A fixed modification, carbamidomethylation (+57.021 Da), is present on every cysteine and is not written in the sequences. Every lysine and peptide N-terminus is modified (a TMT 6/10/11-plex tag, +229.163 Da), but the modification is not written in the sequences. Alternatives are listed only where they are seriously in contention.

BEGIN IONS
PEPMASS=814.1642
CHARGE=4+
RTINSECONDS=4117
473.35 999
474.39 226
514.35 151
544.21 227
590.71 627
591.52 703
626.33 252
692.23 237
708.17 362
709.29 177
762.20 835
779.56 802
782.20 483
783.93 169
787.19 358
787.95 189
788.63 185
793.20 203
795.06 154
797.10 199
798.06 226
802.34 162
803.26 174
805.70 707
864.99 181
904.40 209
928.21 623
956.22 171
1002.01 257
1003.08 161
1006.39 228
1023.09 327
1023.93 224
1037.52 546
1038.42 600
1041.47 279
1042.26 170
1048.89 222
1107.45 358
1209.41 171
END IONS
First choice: GAAEEQPEPAPAPEQEAAAPGPAAGGEAPK (prob. 0.90)
Formula: C135[13C]8H223N35[15N]2O49 | Matched intensity: 40% | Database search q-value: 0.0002 | Precursor neutral mass: 3252.628 Da | Termini: one end was not made by the enzyme
Explained peaks: 473.35: y2, 474.39: y2 isotope, 544.21: y3, 590.71: y11(2+), 626.33: y12(2+), 762.20: y15(2+), 787.19: y6, 1002.01: b18(2+), 1023.09: y20(2+), 1037.52: b19(2+), 1041.47: b8, 1107.45: y22(2+), 1209.41: b10

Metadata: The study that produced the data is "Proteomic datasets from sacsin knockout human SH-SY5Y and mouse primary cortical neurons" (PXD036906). This sample is of Mus musculus origin. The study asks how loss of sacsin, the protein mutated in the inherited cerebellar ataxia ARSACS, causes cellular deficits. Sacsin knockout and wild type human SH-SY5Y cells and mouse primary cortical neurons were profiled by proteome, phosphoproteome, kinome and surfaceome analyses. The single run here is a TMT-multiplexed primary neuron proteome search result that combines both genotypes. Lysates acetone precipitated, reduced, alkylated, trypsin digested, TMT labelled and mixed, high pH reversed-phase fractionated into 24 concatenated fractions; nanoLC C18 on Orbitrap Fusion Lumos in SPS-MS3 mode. Enzyme used for proteolysis: trypsin. Fragmented by CID. MS2 resolution: low (0.5 m/z tolerance).